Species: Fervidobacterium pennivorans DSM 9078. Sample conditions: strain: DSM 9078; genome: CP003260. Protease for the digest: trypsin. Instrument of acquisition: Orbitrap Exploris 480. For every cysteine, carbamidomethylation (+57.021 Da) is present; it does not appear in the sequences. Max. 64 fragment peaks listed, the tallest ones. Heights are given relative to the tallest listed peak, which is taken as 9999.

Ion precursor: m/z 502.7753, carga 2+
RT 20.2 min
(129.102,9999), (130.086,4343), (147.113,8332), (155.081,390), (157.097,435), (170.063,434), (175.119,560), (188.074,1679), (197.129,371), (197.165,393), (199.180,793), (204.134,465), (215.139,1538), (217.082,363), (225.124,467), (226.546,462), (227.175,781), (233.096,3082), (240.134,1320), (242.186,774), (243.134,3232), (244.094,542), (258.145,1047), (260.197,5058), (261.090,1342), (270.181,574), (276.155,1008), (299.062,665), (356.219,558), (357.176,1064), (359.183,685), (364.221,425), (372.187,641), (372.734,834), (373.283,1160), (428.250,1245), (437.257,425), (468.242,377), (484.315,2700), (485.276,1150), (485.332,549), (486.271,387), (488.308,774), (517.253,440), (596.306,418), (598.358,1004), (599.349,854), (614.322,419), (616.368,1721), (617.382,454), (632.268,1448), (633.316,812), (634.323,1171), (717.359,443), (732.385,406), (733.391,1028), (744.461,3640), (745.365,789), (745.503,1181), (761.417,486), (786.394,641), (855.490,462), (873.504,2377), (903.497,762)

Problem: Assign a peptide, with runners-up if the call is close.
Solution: MEKQDIIK
Probability correct: 0.99

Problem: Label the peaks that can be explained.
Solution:
129.102 y1-H2O
147.113 y1
260.197 y2
130.086 y1-NH3
744.461 y6
233.096 a2
873.504 y7
616.368 y5
632.268 b5
261.090 b2
240.134 internal EK-H2O
428.250 y7-H2O++
373.283 y3
485.276 internal KQDI
357.176 internal QDI
258.145 internal EK
598.358 y5-H2O
372.734 y6++
199.180 internal II-CO
227.175 internal II
242.186 y2-H2O
488.308 y4
372.187 internal KQD
244.094 internal QD
855.490 y7-H2O
364.221 y6-NH3++
437.257 y7++

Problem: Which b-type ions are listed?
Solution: b2 and b5.

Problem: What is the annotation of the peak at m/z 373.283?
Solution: What appears at m/z 373.283 is y3, namely the last 3 residues (IIK), charge 1+.

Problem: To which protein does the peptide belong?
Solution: Small ribosomal subunit protein uS15 (rpsO, H9UEM3), residues 1 to 8.

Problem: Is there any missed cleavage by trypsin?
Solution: Missed after K3; count 1.